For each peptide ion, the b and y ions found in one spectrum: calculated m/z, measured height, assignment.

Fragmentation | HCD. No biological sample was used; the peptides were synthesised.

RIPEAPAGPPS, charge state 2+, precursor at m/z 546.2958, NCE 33
106.050[0.07](y1) 203.103[0.19](y2) 270.192[0.05](b2) 300.155[0.56](y3) 332.692[0.08](b6(2+)) 357.177[0.07](y4) 368.211[0.05](b7(2+)) 396.722[0.13](b8(2+)) 445.248[0.03](b9(2+)) 493.775[0.03](b10(2+))
496.288[0.08](b4) 525.267[0.11](y6) 567.325[0.22](b5) 596.304[0.02](y7) 735.415[0.17](b7) 792.436[1.00](b8) 822.399[0.03](y9) 889.489[0.04](b9)

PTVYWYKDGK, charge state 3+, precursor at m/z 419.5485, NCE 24
147.113[0.26](y1) 199.108[0.30](b2) 204.134[0.99](y2) 298.176[0.17](b3) 305.663[0.06](y5(2+)) 319.161[0.29](y3) 398.703[0.08](y6(2+)) 447.256[0.38](y4) 461.239[0.22](b4) 480.235[0.61](y7(2+))
527.256[0.86](b8(2+)) 529.769[0.55](y8(2+)) 555.766[0.02](b9(2+)) 580.293[1.00](y9(2+)) 610.320[0.63](y5) 647.319[0.09](b5) 796.399[0.58](y6) 810.382[0.07](b6) 959.462[0.73](y7)

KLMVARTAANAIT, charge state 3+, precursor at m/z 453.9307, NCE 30
120.066[0.62](y1) 233.150[0.04](y2) 242.186[0.06](b2) 373.227[0.03](b3) 436.263[0.06](b8(2+)) 471.781[0.18](b9(2+)) 528.803[1.00](b10(2+)) 564.321[0.82](b11(2+)) 620.863[0.02](b12(2+)) 871.518[0.01](b8)
942.555[0.03](b9) 1056.598[0.05](b10) 1127.635[0.11](b11)

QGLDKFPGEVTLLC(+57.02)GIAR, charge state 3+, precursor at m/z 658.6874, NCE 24
175.119[0.04](y1) 186.087[0.03](b2) 246.156[0.09](y2) 288.650[0.07](y5(2+)) 299.171[0.04](b3) 345.192[0.14](y6(2+)) 359.240[0.04](y3) 401.734[0.08](y7(2+)) 414.198[0.02](b4) 416.262[0.31](y4)
452.258[0.11](y8(2+)) 486.743[0.11](b9(2+)) 501.792[0.03](y9(2+)) 536.277[0.15](b10(2+)) 542.293[0.02](b5) 576.292[0.91](y5) 586.801[0.23](b11(2+)) 643.343[0.19](b12(2+)) 689.376[1.00](y6) 699.885[0.05](b13(2+))
716.884[0.02](y13(2+)) 779.900[0.01](b14(2+)) 780.932[0.03](y14(2+)) 802.460[0.42](y7) 808.411[0.01](b15(2+)) 838.445[0.06](y15(2+)) 843.436[0.01](b8) 894.987[0.04](y16(2+)) 903.508[0.50](y8) 923.498[0.05](y17(2+))
972.479[0.08](b9) 1002.576[0.07](y9) 1071.547[0.08](b10) 1131.619[0.01](y10) 1172.595[0.04](b11) 1285.693[0.06](y12)

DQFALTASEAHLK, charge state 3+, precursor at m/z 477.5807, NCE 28
147.113[0.11](y1) 234.650[0.01](y4(2+)) 244.093[1.00](b2) 260.197[0.10](y2) 299.171[0.02](y5(2+)) 342.687[0.21](y6(2+)) 378.206[0.15](y7(2+)) 391.161[0.18](b3) 397.256[0.14](y3) 428.730[0.41](y8(2+))
462.198[0.18](b4) 468.293[0.27](y4) 485.272[0.42](y9(2+)) 520.790[0.32](y10(2+)) 575.282[0.06](b5) 594.325[0.38](y11(2+)) 597.336[0.23](y5) 676.330[0.03](b6) 684.367[0.87](y6) 755.405[0.73](y7)
856.452[0.77](y8) 969.536[0.22](y9) 1040.573[0.04](y10)

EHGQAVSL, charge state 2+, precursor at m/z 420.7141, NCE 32
110.071[0.08](immonium H) 132.102[0.68](y1) 219.134[1.00](y2) 226.598[0.01](b4(2+)) 262.117[0.01](b5(2+)) 267.109[0.37](b2) 324.130[0.13](b3) 356.193[0.01](y7(2+)) 452.189[0.33](b4) 523.226[0.77](b5)
622.294[0.28](b6) 709.326[0.04](b7)

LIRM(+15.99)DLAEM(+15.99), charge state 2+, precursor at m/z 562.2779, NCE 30
166.053[1.00](y1) 227.175[0.03](b2) 295.096[0.22](y2) 323.173[0.04](b5(2+)) 366.133[0.11](y3) 379.715[0.03](b6(2+)) 383.277[0.04](b3) 415.234[0.03](b7(2+)) 479.755[0.04](b8(2+)) 645.339[0.23](b5)
758.423[0.30](b6) 829.460[0.64](b7) 897.380[0.10](y7) 958.503[0.51](b8) 1010.465[0.02](y8)

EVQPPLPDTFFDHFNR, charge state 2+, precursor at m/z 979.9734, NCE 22
357.177[0.07](b3) 573.289[0.03](y4) 664.366[0.07](b6) 801.889[1.00](y13(2+)) 865.918[0.03](y14(2+)) 1295.580[0.14](y10) 1602.770[0.10](y13)

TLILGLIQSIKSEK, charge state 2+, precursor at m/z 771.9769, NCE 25
147.113[0.11](y1) 215.139[0.67](b2) 276.155[0.05](y2) 328.223[0.87](b3) 363.187[0.29](y3) 441.307[0.19](b4) 491.282[0.18](y4) 498.329[0.22](b5) 523.316[0.01](y9(2+)) 551.827[0.12](y10(2+))
604.366[0.06](y5) 608.369[0.57](y11(2+)) 611.413[0.33](b6) 664.911[0.97](y12(2+)) 691.398[0.24](y6) 698.924[0.01](b13(2+)) 721.453[0.07](y13(2+)) 724.497[0.15](b7) 819.457[0.42](y7) 852.555[0.07](b8)
932.541[0.47](y8) 939.587[0.04](b9) 1045.625[0.23](y9) 1052.671[0.03](b10) 1102.647[1.00](y10) 1180.766[0.02](b11) 1215.731[0.59](y11) 1267.798[0.04](b12) 1328.815[0.18](y12) 1396.841[0.09](b13)